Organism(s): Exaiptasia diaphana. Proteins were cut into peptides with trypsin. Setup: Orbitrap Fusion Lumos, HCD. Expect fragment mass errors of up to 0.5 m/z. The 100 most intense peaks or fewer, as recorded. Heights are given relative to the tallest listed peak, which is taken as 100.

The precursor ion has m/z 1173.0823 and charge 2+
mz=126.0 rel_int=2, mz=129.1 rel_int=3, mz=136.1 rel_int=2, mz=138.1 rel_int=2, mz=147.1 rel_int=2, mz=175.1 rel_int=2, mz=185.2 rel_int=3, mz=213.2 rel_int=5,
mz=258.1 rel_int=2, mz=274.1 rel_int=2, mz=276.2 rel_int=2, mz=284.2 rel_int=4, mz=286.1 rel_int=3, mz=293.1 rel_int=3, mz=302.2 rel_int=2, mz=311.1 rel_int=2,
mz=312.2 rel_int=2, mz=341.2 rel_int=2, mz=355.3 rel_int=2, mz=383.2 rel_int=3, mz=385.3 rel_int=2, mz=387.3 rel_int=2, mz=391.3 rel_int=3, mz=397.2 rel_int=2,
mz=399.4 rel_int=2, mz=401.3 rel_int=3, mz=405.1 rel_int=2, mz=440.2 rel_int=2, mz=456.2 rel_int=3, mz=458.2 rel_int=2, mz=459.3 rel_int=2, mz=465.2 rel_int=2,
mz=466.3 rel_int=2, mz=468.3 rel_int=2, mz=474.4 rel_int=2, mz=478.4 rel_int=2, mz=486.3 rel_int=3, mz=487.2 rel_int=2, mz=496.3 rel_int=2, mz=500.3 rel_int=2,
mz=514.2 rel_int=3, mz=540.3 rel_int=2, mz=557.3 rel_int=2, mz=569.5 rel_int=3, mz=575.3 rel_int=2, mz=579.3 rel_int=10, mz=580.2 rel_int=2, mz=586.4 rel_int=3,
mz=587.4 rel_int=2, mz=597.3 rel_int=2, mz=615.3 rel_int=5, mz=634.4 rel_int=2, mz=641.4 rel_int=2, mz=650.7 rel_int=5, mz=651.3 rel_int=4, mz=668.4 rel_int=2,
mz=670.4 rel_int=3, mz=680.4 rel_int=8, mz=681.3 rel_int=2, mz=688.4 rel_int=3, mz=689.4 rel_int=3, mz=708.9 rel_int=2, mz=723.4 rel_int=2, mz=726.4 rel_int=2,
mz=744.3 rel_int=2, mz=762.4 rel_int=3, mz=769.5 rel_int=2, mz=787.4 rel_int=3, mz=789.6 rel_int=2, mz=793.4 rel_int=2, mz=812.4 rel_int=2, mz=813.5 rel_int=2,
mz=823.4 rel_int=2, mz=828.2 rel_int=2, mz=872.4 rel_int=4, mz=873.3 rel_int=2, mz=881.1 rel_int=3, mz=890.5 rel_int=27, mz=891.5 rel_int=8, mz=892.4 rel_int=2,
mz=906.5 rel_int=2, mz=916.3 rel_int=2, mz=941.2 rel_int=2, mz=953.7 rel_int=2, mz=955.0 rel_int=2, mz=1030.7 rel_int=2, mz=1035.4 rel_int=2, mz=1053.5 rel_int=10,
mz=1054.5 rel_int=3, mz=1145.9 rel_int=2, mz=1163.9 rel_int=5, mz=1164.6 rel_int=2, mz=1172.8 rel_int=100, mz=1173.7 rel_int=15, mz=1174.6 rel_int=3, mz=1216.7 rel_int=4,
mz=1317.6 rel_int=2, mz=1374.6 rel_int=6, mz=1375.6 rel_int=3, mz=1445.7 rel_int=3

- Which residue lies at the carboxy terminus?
  K, that is, lysine.

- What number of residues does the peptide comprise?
  22 residues.

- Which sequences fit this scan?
  #1 VLTSLTGDLAGTYYPLTGMDEK	almost certain

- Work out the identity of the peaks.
  147.1: y1 +K, 276.2: y2 +E, 391.3: y3 +D, 579.3: y5 +GM, 680.4: y6 +T, 793.4: y7 +L, 890.5: y8 +P, 1053.5: y9 +Y, 1216.7: y10 +Y, 1317.6: y11 +T, 1374.6: y12 +G, 1445.7: y13 +A, 723.4: y13(2+), 213.2: b2 +VL, 401.3: b4 +TS, 615.3: b6 +LT, 787.4: b8 +GD, 129.1: y1-H2O, 258.1: y2-H2O, 872.4: y8-H2O, 383.2: b4-H2O, 496.3: b5-H2O, 597.3: b6-H2O, 769.5: b8-H2O, 953.7: b10-H2O, 185.2: a2, 486.3: a5, 136.1: imm(Y), 580.2: y5 13C, 681.3: y6 13C, 873.3: y8-H2O 13C, 891.5: y8 13C, 1054.5: y9 13C, 1375.6: y12 13C

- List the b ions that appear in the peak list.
  b2, b4, b6 and b8.

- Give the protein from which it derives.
  Arginine kinase (A0A913WVJ4), residues 159 to 180.

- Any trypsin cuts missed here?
  No missed cleavages.

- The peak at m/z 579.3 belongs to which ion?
  m/z 579.3, ion y5, the last 5 residues (GMDEK), charge 1+.